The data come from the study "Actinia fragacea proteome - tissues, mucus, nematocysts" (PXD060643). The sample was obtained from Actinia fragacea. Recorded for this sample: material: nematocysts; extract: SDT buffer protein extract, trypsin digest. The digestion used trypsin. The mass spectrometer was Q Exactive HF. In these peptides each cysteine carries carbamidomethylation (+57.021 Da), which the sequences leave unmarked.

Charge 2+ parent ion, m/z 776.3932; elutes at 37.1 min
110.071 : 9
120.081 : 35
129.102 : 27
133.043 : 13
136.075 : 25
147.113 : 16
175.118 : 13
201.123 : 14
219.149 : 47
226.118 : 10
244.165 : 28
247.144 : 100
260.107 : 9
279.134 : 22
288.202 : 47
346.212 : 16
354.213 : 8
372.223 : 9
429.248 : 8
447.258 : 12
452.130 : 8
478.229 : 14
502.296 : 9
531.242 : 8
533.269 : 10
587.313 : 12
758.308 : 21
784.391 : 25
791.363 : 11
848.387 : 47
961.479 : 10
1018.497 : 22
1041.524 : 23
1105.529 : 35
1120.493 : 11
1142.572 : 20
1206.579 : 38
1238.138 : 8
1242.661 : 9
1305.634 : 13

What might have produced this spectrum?
VFVTSGLGGM[Oxidation]SGAQPK
Confidence: 0.99

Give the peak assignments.
147.113 y1
244.165 y2
372.223 y3
587.313 y6
791.363 y8
848.387 y9
961.479 y10
1018.497 y11
1105.529 y12
1206.579 y13
1305.634 y14
247.144 b2
346.212 b3
447.258 b4
129.102 y1-H2O
354.213 y3-H2O
784.391 y9-CH4SO
1041.524 y12-CH4SO
1142.572 y13-CH4SO
429.248 b4-H2O
219.149 a2
201.123 internal VT
226.118 internal QP
120.081 imm(F)